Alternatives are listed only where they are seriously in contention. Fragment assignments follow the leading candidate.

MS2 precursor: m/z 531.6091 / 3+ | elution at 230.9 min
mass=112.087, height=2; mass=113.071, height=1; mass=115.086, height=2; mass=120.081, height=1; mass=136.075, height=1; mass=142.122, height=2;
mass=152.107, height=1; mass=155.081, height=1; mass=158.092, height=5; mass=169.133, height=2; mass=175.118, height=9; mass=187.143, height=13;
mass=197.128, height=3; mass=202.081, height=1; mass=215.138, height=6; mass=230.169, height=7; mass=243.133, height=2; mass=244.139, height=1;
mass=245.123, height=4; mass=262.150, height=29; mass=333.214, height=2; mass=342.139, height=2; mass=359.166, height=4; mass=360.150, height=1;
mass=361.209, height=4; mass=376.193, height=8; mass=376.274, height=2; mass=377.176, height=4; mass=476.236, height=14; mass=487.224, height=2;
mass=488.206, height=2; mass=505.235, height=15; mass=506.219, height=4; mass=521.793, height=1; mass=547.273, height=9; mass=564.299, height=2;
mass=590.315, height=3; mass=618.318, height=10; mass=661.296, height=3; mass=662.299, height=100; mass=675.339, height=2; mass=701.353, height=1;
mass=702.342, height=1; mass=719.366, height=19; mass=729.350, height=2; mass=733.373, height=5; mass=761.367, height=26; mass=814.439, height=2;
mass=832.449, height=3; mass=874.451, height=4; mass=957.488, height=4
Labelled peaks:
662.299  b_4
262.150  y_2
761.367  b_5
719.366  y_6
505.235  y_4
476.236  b_2
187.143  int. LT-CO
618.318  y_5
175.118  y_1
547.273  b_3
376.193  y_3
230.169  whole tag
215.138  int. LT
158.092  y_1-NH3
733.373  a_5
245.123  y_2-NH3
957.488  b_7-H2O
874.451  b_6
359.166  y_3-NH3
361.209  b_1
832.449  y_7
197.128  int. LT-H2O
487.224  y_4-H2O
112.087  imm R-NH3
814.439  y_7-H2O
488.206  y_4-NH3
333.214  a_1
243.133  int. IE
701.353  y_6-H2O
202.081  int. NS
702.342  y_6-NH3
244.139  y_2-H2O
Peptide call: [TMT6plex]-MDADVLTIENSR (confident, 99%)
Molecular formula: C63[13C]4H114N17[15N]O24S
Error: -1.5 ppm
Share of listed intensity explained: 90%
Backbone bonds with an ion: 11 of 11
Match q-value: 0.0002
Measured neutral mass: 1591.805 Da
Residues whose order the peaks leave open: none

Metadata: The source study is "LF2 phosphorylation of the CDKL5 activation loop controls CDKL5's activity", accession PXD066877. Organism: Chlamydomonas reinhardtii. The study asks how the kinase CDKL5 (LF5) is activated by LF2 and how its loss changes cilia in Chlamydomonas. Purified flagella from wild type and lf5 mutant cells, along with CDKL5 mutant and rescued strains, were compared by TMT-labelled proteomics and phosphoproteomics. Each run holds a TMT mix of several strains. Sample details: method: TMT 6-plex, Q Exactive Plus. Peptides were generated by digestion with trypsin. MS/MS fragmentation: HCD.